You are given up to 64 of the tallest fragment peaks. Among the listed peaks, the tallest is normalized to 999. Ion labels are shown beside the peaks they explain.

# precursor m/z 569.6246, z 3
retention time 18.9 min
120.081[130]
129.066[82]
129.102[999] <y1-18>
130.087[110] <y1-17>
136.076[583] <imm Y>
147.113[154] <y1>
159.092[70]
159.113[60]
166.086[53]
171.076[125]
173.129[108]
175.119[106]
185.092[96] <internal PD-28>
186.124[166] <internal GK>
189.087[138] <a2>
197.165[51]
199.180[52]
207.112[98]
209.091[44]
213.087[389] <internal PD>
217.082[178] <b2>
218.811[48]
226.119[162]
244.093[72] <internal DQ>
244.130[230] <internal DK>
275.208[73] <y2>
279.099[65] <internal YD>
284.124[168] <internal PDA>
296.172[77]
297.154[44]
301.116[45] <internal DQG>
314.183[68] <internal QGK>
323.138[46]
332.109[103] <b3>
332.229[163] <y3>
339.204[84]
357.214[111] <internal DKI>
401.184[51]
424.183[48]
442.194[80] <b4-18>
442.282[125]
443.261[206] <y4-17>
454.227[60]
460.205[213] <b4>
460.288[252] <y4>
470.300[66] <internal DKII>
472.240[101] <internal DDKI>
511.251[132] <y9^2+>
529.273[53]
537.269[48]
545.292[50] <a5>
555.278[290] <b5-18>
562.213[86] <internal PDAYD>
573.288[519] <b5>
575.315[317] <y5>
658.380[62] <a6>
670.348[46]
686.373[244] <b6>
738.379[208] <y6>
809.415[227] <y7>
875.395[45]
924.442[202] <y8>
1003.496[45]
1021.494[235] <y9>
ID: TDDKIIPDAYDQGKK 99%
Modified residues: none; Chemical formula: C74H119N19O27; Theoretical neutral mass: 1705.8523 Da; Precursor mass error: -0.2 ppm; Share of listed intensity explained: 79%; Bond coverage: 13 of 14; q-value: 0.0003; Source protein: Catalase-peroxidase (katG, A0A177E2R1); Location: 370-384; Neutral mass: 1705.852 Da; Residues the ladder does not order: T1-D2

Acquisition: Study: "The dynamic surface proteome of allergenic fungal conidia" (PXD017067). Live conidia washed in ammonium bicarbonate, shaved with trypsin for 5 min, filtered and dried; secreted proteins purified by C4 SPE and digested. Nano-RSLC C18 reversed-phase, Q Exactive Plus/HF, positive mode, Top10 DDA with HCD. Conditions of this sample: organism: Alternaria alternata; material: resting conidia. Digestion protease: trypsin.